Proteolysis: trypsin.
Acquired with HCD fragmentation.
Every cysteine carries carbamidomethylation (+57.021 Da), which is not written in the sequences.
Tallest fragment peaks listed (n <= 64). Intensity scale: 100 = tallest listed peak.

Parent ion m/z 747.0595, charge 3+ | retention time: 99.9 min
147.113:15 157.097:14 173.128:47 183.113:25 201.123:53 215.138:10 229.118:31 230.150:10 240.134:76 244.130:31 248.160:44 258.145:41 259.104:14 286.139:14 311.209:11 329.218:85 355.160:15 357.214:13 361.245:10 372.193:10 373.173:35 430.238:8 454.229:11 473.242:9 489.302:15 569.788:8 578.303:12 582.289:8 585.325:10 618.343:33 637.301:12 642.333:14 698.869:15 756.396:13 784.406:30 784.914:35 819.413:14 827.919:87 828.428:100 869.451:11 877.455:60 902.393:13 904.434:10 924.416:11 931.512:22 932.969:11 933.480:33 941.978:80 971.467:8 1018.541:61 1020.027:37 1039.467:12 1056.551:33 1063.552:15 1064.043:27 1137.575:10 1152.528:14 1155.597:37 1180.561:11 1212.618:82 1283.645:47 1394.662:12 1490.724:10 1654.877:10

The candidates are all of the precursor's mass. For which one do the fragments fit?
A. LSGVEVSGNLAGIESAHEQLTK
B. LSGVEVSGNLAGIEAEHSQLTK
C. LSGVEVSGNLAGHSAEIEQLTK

C

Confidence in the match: confident
Labelled peaks: y1 = 147.11; y2 = 248.16; y3 = 361.25; y4 = 489.30; y5 = 618.34; y8 = 931.51; y9 = 1018.54; y10 = 1155.60; y10 2+ = 578.30; y11 = 1212.62; y12 = 1283.65; y12 2+ = 642.33; y13 2+ = 698.87; y15 2+ = 784.41; y16 2+ = 827.92; y17 2+ = 877.46; y18 2+ = 941.98; y20 2+ = 1020.03; y21 2+ = 1063.55; b2 = 201.12; b3 = 258.15; b4 = 357.21; b6 = 585.33; y10-H2O = 1137.58; y10-NH3 2+ = 569.79; y16-NH3 2+ = 819.41; y18-H2O 2+ = 932.97; b2-H2O = 183.11; b3-H2O = 240.13; b16-H2O = 1490.72; a2 = 173.13; a3 = 230.15; a4 = 329.22; int(GV) = 157.10; int(LT) = 215.14; int(VE) = 229.12; int(SGV) = 244.13; int(SGN) = 259.10; int(GVE) = 286.14; int(SGVE) = 373.17; y15 2+ iso1 = 784.91